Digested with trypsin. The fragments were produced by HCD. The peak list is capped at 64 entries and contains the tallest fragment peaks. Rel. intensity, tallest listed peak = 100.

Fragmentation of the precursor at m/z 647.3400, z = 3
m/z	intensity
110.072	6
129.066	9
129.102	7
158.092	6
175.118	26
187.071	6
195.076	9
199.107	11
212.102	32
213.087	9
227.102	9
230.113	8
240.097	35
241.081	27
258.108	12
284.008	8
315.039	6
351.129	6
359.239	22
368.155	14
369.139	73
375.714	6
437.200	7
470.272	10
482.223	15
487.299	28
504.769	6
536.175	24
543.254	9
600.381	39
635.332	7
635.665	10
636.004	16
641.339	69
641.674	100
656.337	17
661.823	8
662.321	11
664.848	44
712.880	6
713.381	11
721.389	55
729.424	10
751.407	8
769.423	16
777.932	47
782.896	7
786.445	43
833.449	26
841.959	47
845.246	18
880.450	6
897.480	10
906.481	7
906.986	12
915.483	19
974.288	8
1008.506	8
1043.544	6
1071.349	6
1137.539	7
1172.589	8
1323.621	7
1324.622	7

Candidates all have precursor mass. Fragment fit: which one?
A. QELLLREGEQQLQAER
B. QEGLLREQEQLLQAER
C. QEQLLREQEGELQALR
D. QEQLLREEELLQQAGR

Answer: C

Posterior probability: 99%
Fragment ions: y1-NH3 (158.092); y1 (175.118); EG internal (187.071); a2 (230.113); b2-H2O (240.097); b2-NH3 (241.081); b2 (258.108); y3 (359.239); b3-H2O (368.155); b3-NH3 (369.139); b6-H2O^2+ (375.714); y4-NH3 (470.272); b4-NH3 (482.223); y4 (487.299); REQE internal (543.254); y5 (600.381); precursor-H2O^3+ (641.339); precursor-NH3^3+ (641.674); y11-NH3^2+ (656.337); b11-H2O^2+ (661.823); b11-H2O^2+ isotope (662.321); y11^2+ (664.848); y12-NH3^2+ (712.880); y12^2+ (721.389); y6 (729.424); b6-NH3 (751.407); y7-NH3 (769.423); y13^2+ (777.932); y7 (786.445); y14-NH3^2+ (833.449); y14^2+ (841.959); b7-NH3 (880.450); b7 (897.480); y15^2+ (906.481); y15^2+ isotope (906.986); y8 (915.483); b8-NH3 (1008.506); y9 (1043.544); y10 (1172.589); b11-NH3 (1323.621); b11-NH3 isotope (1324.622)